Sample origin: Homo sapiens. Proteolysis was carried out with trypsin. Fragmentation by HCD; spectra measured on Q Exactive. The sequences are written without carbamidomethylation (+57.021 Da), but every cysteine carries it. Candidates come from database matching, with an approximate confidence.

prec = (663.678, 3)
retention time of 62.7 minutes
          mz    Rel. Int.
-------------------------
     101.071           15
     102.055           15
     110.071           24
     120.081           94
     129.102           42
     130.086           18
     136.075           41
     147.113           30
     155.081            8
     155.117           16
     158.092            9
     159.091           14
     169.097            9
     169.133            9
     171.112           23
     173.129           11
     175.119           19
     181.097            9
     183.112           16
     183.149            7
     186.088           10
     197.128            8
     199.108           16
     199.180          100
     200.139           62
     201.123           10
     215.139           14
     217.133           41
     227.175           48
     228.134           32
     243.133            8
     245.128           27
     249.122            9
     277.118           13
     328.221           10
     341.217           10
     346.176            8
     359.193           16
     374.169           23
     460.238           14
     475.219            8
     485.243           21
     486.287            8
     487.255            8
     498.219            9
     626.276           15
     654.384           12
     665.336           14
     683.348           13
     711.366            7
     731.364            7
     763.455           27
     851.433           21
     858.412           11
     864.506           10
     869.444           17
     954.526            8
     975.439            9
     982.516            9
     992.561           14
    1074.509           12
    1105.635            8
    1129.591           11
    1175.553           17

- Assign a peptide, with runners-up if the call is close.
  1. LITPFELTVEDRDTPDK - 0.99

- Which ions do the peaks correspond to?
  102.055 -> imm. E, 120.081 -> imm. F, 129.102 -> y_1-H2O, 130.086 -> y_1-NH3, 147.113 -> y_1, 199.180 -> a_2, 227.175 -> b_2, 328.221 -> b_3, 346.176 -> TPF internal, 359.193 -> y_3, 374.169 -> PFE internal, 460.238 -> y_4, 475.219 -> TPFE internal, 487.255 -> PFEL internal, 731.364 -> y_6, 975.439 -> y_8, 1074.509 -> y_9, 1175.553 -> y_10

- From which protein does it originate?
  FRAS1-related extracellular matrix protein 2 (FREM2, Q5SZK8), residues 1550 to 1566.

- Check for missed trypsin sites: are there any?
  Yes, 1: after R12.

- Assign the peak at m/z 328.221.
  m/z 328.221 = b_3; the first 3 residues (LIT), charge 1+.